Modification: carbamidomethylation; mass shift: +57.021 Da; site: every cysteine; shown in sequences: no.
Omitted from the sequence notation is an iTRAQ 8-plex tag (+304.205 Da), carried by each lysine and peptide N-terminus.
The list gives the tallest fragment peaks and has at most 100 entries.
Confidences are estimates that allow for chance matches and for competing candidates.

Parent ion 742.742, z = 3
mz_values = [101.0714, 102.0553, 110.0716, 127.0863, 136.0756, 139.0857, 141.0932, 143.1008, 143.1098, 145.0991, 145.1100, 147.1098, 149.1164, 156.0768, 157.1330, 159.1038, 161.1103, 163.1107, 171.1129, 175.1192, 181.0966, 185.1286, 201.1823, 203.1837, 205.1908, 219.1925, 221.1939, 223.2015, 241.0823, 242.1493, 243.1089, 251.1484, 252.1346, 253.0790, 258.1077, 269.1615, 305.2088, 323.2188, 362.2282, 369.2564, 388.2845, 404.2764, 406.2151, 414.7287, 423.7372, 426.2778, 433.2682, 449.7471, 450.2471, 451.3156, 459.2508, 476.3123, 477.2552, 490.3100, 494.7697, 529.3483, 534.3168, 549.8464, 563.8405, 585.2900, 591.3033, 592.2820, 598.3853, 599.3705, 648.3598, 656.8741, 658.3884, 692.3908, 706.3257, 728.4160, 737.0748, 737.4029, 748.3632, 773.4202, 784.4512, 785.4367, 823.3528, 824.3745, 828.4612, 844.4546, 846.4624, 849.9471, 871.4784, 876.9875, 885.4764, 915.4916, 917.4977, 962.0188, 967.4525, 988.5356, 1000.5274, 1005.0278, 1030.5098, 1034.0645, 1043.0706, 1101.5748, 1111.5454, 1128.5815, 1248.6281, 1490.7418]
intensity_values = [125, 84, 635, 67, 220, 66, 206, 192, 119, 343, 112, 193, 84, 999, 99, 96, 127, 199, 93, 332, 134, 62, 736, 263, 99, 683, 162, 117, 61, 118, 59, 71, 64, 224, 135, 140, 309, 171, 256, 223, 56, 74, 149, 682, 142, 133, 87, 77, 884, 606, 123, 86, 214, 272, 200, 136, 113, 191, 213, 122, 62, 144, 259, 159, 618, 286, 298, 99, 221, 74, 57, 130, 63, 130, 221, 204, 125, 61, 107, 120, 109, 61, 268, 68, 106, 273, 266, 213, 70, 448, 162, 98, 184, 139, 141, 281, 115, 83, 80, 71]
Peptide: KNQFANAADEAVAIR
Posterior probability: 0.90
PTMs: only the fixed ones | Formula: C83[13C]14H160N28[15N]2O29 | Matched intensity: 14% | Bond coverage: 11 of 14 | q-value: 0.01 | Order not shown by the fragments: A11-I14
Ions assigned:
101.0714  Imm-Q
102.0553  Imm-E
175.1192  y_1+
369.2564  b_1++
426.2778  b_2++
490.3100  b_3++
529.3483  y_5+
563.8405  b_4++
599.3705  b_5++
658.3884  y_6+
737.0748  precursor-NH3+++
737.4029  precursor-NH3+++ iso1
773.4202  y_7+
844.4546  y_8+
915.4916  y_9+

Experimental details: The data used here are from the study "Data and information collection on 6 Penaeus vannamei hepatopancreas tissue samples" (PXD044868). The sample under study is from Penaeus vannamei. Conditions of this sample: material: hepatopancreas; treatment: white spot syndrome virus infection; time: 12 h post infection. Proteins were digested with trypsin. Which instrument? Q Exactive HF.